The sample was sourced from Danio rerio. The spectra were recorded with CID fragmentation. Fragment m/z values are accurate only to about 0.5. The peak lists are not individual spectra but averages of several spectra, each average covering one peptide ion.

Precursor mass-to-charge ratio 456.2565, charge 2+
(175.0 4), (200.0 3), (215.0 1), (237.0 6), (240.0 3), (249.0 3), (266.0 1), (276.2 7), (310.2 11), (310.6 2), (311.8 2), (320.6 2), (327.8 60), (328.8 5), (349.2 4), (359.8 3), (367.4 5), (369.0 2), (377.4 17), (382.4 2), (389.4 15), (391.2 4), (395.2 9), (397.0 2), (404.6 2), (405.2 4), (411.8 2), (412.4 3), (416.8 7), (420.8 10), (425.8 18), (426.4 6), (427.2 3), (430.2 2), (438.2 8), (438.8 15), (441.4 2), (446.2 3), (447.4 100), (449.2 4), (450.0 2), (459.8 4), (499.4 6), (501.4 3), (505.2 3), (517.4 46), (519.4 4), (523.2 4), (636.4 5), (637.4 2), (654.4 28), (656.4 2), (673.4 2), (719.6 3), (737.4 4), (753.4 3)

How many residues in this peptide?
Number of residues: 8.

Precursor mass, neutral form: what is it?
Subtract 1.00728 from the m/z and multiply the result by 2: 910.498 Da.

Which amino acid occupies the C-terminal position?
R (arginine).

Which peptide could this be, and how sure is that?
ASVHQLTR, probability 99%

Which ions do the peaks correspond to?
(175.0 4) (n/a), (200.0 3) (n/a), (215.0 1) (n/a), (237.0 6) (n/a), (240.0 3) (n/a), (249.0 3) (n/a), (266.0 1) (n/a), (276.2 7) (y2+), (310.2 11) (n/a), (310.6 2) (n/a), (311.8 2) (n/a), (320.6 2) (n/a), (327.8 60) (y5++), (328.8 5) (n/a), (349.2 4) (n/a), (359.8 3) (n/a), (367.4 5) (n/a), (369.0 2) (n/a), (377.4 17) (y6++), (382.4 2) (n/a), (389.4 15) (y3+), (391.2 4) (n/a), (395.2 9) (b4+), (397.0 2) (n/a), (404.6 2) (n/a), (405.2 4) (n/a), (411.8 2) (n/a), (412.4 3) (n/a), (416.8 7) (n/a), (420.8 10) (y7++), (425.8 18) (n/a), (426.4 6) (n/a), (427.2 3) (n/a), (430.2 2) (n/a), (438.2 8) (n/a), (438.8 15) (n/a), (441.4 2) (n/a), (446.2 3) (n/a), (447.4 100) (parent-H2O++), (449.2 4) (n/a), (450.0 2) (n/a), (459.8 4) (n/a), (499.4 6) (y4-H2O+), (501.4 3) (n/a), (505.2 3) (b5-H2O+), (517.4 46) (y4+), (519.4 4) (n/a), (523.2 4) (b5+), (636.4 5) (n/a), (637.4 2) (n/a), (654.4 28) (y5+), (656.4 2) (n/a), (673.4 2) (n/a), (719.6 3) (n/a), (737.4 4) (b7+), (753.4 3) (y6+)

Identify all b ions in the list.
b4, b5 and b7.